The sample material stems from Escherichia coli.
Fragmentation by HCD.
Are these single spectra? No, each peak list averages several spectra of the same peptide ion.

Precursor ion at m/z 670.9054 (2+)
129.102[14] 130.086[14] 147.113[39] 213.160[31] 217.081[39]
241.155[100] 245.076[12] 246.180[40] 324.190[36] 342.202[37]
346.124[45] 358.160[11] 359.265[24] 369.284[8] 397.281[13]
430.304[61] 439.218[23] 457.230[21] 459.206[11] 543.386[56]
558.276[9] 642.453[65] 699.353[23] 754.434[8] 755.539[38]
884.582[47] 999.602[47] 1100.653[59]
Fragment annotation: y1 +K at 147.113, y2 +V at 246.180, y3 +L at 359.265, y4 +A at 430.304, y5 +I at 543.386, y6 +V at 642.453, y7 +L at 755.539, y8 +E at 884.582, y9 +D at 999.602, y10 +T at 1100.653, b2 +(fo)-LV at 241.155, b3 +T at 342.202, b4 +D at 457.230, b6 +EL at 699.353, y1-H2O at 129.102, y1-NH3 at 130.086, b3-H2O at 324.190, b4-H2O at 439.218, a2 at 213.160, internal TD at 217.081, internal DE at 245.076, internal TDE at 346.124, internal DEL at 358.160, internal LVIA at 397.281, internal TDEL at 459.206
Candidate sequences:
- (fo)-LVTDELVIALVK (prob. 0.99)
Modifications: formylation on the N-terminus
Calculated monoisotopic mass: 1339.7963 Da
Order taken from the database: L1-V2